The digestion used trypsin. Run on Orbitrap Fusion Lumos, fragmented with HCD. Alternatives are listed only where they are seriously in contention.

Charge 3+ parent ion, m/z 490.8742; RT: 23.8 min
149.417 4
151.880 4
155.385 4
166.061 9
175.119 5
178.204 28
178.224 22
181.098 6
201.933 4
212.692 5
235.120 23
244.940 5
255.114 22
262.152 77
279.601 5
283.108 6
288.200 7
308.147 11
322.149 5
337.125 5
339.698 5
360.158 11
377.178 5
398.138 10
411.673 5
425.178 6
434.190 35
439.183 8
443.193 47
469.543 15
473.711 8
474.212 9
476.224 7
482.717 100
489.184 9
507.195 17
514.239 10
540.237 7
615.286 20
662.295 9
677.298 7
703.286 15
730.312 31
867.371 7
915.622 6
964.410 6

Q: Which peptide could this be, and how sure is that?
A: M(ox)PFDPHDTHDSR (very strong, 99%)

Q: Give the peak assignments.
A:
482.717 y8²⁺
262.152 y2
443.193 b4-CH4SO
434.190 y7²⁺
730.312 y6
235.120 int. PH
615.286 y5
507.195 b4
703.286 int. PHDTHD
469.543 precursor-CH4SO³⁺
308.147 y5²⁺
360.158 int. PFD
514.239 y4
662.295 y11²⁺
489.184 b4-H2O
474.212 y8-H2O²⁺+i
473.711 y8-H2O²⁺
867.371 y7
540.237 y9²⁺
181.098 b2-CH4SO
377.178 y3
175.119 y1

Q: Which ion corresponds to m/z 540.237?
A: At m/z 540.237: y9²⁺, corresponding to the last 9 residues (DPHDTHDSR), charge 2+.

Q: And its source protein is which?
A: Serpin domain-containing protein (EGK_18506, A0A5K1UMZ5), residues 244 to 255; the same sequence is also encoded elsewhere (other genes: 1).

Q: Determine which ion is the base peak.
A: The peak at m/z 482.717 is assigned to y8²⁺, which represents the last 8 residues (PHDTHDSR), charge 2+.